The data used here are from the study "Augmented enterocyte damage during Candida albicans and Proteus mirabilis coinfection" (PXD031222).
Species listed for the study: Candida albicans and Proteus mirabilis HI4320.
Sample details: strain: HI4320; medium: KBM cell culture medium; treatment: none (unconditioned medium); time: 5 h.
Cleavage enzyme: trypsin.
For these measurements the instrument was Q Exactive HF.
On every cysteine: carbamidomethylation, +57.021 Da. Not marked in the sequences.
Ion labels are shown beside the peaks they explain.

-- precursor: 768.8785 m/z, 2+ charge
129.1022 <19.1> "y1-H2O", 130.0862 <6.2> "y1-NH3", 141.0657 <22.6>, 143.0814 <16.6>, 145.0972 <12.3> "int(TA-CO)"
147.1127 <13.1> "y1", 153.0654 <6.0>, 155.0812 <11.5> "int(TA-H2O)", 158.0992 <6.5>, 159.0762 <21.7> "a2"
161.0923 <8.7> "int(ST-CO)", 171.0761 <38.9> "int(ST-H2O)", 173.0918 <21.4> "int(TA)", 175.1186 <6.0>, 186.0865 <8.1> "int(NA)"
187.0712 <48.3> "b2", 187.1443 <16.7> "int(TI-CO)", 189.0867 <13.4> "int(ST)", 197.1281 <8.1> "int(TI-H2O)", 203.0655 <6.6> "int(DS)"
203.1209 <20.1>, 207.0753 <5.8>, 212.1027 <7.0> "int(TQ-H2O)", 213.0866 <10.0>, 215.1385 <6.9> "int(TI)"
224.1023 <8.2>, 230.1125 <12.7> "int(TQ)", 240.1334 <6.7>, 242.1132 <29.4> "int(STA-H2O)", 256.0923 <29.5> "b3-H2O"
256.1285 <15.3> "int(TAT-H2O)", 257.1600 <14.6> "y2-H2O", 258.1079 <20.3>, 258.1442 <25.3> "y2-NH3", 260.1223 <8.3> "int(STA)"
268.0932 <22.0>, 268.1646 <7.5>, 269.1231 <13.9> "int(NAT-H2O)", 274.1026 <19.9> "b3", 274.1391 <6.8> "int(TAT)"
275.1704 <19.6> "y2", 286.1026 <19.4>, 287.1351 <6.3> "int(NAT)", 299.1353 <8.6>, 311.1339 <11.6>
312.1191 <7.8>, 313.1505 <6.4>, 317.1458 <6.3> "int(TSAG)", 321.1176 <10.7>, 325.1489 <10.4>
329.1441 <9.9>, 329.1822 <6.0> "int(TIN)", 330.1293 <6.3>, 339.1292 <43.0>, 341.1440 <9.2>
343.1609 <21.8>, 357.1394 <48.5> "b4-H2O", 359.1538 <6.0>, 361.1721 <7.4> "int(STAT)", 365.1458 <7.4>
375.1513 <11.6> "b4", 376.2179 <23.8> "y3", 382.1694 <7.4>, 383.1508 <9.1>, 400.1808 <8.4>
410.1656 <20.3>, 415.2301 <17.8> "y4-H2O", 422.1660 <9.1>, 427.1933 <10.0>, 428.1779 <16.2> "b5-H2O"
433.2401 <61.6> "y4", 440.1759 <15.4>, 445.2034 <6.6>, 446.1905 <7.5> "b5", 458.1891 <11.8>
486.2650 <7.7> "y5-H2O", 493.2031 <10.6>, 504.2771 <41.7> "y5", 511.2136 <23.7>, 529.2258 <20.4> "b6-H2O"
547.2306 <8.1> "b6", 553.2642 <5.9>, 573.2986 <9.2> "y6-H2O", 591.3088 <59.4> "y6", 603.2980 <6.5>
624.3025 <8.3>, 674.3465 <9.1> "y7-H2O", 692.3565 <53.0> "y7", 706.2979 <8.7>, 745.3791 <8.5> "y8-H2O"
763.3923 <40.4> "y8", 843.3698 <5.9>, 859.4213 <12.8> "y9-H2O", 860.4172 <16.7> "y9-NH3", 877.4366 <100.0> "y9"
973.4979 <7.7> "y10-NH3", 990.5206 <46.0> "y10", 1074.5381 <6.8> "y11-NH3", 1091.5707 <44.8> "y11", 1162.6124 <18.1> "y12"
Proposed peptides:
  ADSTATINATSAGTQK [99%]
Mods: none | Theoretical neutral mass: 1535.7427 Da | Error: -0.2 ppm | Bond coverage: 14 of 15 | Order taken from the database: A1-D2